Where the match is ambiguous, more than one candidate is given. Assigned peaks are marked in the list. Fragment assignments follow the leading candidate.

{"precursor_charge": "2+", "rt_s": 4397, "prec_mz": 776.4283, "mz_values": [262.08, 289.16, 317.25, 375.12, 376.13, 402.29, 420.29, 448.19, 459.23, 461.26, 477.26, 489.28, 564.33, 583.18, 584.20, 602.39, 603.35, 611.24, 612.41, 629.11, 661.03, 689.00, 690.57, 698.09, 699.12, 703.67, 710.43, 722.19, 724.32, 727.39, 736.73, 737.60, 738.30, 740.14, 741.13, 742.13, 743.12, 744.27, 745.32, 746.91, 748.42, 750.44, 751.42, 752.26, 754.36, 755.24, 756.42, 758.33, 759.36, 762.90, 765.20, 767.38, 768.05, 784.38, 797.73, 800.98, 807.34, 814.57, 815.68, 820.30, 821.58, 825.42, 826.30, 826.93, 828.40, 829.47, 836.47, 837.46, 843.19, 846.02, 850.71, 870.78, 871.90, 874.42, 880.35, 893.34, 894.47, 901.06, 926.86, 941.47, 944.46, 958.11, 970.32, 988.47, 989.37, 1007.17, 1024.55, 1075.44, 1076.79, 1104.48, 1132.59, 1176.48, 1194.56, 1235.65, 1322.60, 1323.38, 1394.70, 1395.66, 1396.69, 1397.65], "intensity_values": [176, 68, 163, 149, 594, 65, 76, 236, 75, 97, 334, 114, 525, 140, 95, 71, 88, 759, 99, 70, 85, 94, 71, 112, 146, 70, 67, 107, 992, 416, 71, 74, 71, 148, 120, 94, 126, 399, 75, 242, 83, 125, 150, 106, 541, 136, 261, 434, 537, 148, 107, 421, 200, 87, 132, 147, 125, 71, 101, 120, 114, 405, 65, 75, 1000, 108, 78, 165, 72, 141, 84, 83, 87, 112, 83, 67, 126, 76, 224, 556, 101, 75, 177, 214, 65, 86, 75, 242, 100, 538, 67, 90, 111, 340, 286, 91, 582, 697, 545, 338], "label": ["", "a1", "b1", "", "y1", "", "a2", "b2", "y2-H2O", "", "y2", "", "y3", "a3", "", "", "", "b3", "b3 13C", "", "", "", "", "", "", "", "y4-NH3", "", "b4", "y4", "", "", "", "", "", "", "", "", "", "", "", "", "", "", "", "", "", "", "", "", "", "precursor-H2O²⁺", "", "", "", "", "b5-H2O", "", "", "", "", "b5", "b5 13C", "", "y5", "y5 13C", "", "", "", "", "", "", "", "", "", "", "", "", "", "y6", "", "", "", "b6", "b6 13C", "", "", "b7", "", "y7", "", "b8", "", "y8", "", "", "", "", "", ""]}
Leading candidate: [+229.1629]-SMYITYSTK[+229.1629]
How sure: almost certain
Modified residues: a TMT 6/10/11-plex tag on the N-terminus and a TMT 6/10/11-plex tag on K9
Calculated monoisotopic mass: 1550.8420 Da
Mass error: +0.0 ppm
Intensity explained: 43%
Backbone bonds with an ion: 8 of 8
Source protein: Thiamine transporter 2 (SLC19A3, Q9BZV2)
Taxon: Homo sapiens
Measured neutral mass: 1550.842 Da

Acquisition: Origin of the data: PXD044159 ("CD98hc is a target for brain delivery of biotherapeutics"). The sample was taken from Homo sapiens. The protein sample was treated with trypsin for digestion. The instrument in this experiment was Orbitrap Fusion; ions were fragmented by CID. Low-resolution MS/MS; allow 0.5 m/z on fragment masses.